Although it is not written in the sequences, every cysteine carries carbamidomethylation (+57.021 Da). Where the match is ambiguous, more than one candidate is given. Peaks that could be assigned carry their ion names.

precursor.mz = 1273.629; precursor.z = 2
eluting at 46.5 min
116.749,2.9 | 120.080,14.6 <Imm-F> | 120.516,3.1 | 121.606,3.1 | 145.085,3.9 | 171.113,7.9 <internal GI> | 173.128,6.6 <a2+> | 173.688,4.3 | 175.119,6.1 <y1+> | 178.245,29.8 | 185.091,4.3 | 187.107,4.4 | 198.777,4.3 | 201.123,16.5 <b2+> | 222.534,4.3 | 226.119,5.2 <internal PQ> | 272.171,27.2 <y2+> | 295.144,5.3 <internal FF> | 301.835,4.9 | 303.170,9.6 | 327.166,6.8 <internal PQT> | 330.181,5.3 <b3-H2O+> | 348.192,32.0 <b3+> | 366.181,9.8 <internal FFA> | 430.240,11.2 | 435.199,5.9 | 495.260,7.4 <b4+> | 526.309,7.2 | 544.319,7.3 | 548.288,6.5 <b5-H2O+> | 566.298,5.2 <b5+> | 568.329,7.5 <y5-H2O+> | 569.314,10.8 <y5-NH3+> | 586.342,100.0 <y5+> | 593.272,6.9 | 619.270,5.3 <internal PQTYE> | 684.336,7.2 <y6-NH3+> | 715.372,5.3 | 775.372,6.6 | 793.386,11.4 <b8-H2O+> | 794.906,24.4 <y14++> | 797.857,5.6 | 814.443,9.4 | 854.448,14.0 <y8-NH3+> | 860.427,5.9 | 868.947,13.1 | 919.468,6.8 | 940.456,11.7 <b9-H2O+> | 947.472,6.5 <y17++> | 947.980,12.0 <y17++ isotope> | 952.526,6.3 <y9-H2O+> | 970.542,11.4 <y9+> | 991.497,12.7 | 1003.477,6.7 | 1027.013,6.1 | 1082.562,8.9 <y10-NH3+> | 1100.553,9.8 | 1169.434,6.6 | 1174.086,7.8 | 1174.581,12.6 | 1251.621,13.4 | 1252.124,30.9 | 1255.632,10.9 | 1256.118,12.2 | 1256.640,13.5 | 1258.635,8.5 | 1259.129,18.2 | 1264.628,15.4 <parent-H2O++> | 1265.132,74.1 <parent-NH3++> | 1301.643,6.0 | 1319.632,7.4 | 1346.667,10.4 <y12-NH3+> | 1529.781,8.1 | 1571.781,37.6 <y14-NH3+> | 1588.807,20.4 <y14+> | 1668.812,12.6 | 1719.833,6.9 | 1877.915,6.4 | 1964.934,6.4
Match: SIFFASGTFPQTYEVGIDASRPR
Reliability: 90%
PTMs: none | Theoretical neutral mass: 2545.2601 Da | Intensity explained: 59% | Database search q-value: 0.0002 | Stretches of unproven order: S1-I2, G7-F9, P10-E14, V15-D18, A19-R21

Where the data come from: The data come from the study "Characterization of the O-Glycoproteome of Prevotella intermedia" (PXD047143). Source species: Prevotella intermedia ATCC 25611 = DSM 20706. Sample conditions: strain: ATCC 25611. Cleaved with trypsin. What were the spectra measured on? Orbitrap Fusion Lumos.